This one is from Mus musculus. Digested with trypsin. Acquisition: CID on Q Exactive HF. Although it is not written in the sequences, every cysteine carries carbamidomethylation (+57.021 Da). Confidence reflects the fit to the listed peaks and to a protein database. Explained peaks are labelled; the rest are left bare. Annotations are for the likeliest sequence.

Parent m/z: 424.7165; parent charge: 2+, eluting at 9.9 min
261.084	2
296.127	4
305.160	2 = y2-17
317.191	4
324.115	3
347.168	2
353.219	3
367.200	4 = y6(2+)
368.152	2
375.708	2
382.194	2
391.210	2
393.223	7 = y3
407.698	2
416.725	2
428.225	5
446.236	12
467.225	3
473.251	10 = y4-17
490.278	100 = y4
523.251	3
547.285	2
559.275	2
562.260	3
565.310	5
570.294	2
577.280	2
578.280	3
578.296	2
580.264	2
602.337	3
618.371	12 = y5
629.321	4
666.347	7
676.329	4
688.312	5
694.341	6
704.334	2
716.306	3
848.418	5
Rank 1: DDKPAFR (95%)
Formula: C37H57N11O12; Precursor mass error: -0.4 ppm; Matched intensity: 54%; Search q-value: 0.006